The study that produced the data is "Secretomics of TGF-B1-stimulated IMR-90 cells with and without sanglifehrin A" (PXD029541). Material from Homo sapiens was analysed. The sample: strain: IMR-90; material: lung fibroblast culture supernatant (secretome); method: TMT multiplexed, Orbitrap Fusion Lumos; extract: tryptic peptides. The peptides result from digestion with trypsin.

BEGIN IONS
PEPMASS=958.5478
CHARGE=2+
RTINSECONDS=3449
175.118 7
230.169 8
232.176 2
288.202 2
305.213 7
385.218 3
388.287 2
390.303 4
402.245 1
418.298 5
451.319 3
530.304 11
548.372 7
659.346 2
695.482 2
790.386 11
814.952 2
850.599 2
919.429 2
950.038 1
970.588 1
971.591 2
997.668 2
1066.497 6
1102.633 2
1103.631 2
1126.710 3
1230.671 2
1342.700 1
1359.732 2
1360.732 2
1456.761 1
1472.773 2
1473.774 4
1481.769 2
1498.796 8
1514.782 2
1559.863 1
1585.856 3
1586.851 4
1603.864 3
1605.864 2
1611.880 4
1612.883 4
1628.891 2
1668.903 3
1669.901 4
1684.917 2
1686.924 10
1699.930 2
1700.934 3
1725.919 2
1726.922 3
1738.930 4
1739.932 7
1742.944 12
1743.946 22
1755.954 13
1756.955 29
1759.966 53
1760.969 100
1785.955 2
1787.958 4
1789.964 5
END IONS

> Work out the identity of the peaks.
{"y1": 175.118, "y2": 288.202, "y3": 402.245, "y4": 530.304, "y5": 659.346, "y6": 790.386, "y7": 919.429, "y8": 1066.497, "y9": 1498.796, "b1": 418.298, "b2": 850.599, "b3": 997.668, "b4": 1126.710, "b8": 1628.891, "b8 2+": 814.952, "y3-NH3": 385.218, "y9-NH3": 1481.769, "b8-NH3": 1611.880, "a1": 390.303, "precursor-NH3 2+": 950.038, "intact tag": 305.213, "b8-NH3 M+1": 1612.883}

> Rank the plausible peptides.
[TMTpro]-IK[TMTpro]FEMEQNLR - 99%